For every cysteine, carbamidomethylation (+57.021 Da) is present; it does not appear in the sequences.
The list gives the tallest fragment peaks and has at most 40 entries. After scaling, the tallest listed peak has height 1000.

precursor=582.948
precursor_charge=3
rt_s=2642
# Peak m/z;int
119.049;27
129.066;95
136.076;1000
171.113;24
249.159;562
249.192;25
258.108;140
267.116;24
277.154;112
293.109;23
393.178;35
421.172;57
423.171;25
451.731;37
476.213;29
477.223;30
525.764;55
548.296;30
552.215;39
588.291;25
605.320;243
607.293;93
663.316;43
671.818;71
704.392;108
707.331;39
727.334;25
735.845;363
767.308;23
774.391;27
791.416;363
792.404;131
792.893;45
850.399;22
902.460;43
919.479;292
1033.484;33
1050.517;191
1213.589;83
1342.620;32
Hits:
#1 YLGAEYMQSVGNMRK (0.99)
Mods: none
Molecular formula: C75H119N21O23S2
Calculated mass: 1745.8229 Da
Bond coverage: 10 of 14
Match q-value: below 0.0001
Taxon: Mus musculus
Observed mass: 1745.822 Da
Order not shown by the fragments: Y1-L2, N12-K15
Peaks accounted for: 548.296 = y4, 605.320 = y5, 704.392 = y6, 791.416 = y7, 919.479 = y8, 1050.517 = y9, 525.764 = y9^2+, 1213.589 = y10, 607.293 = y10^2+, 1342.620 = y11, 671.818 = y11^2+, 707.331 = y12^2+, 735.845 = y13^2+, 277.154 = b2, 588.291 = y5-NH3, 774.391 = y7-NH3, 902.460 = y8-NH3, 451.731 = y8-NH3^2+, 1033.484 = y9-NH3, 727.334 = y13-NH3^2+, 249.159 = a2, 129.066 = int. GA, 171.113 = int. LG, 258.108 = int. GAE, 421.172 = int. GAEY, 423.171 = int. YMQ, 552.215 = int. EYMQ, 136.076 = imm Y

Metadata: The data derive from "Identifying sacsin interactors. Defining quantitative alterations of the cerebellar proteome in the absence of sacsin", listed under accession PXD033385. Species listed for the study: Homo sapiens and Mus musculus. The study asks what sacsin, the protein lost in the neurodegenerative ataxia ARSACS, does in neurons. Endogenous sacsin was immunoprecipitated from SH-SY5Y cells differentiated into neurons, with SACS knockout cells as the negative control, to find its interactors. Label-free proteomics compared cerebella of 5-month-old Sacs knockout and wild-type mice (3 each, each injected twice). Experimental condition: strain: C57BL/6; material: cerebellum; genotype: wild type; extract: whole tissue lysate (8 M urea); method: Orbitrap Exploris 480. Proteolytic enzyme: trypsin. The spectra were recorded with HCD fragmentation.